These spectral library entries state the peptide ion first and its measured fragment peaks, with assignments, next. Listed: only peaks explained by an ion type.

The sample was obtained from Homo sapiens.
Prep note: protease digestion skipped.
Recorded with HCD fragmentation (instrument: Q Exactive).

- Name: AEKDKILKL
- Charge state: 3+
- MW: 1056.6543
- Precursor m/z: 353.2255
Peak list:
84.04 = 54 = immonium E-18, 84.08 = 187 = immonium K-17, 86.10 = 1000 = immonium L/I, 102.06 = 121 = immonium E, 132.10 = 289 = y1, 173.09 = 167 = a2, 201.09 = 65 = b2, 242.19 = 80 = y2-18, 260.20 = 107 = y2, 373.28 = 84 = y3
429.30 = 113 = y7^2, 444.21 = 46 = b4, 484.81 = 111 = y8-18^2, 493.82 = 56 = y8^2, 572.30 = 51 = b5
Probability correct: 99%

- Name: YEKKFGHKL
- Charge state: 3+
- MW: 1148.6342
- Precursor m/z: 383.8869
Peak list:
84.04 = 92 = immonium E-18, 84.08 = 261 = immonium K-17, 86.10 = 659 = immonium L/I, 102.06 = 92 = immonium E, 120.08 = 130 = immonium F, 132.10 = 140 = y1, 136.08 = 1000 = immonium Y, 260.20 = 89 = y2, 265.12 = 183 = a2, 293.11 = 89 = b2
378.21 = 163 = precursor-17^3, 429.27 = 142 = y7^2, 454.28 = 64 = y4, 470.25 = 72 = internal-KFGH, 484.79 = 191 = y8-18^2, 493.80 = 149 = y8^2, 509.78 = 122 = b8^2, 601.35 = 72 = y5, 729.44 = 68 = y6
Probability correct: 99%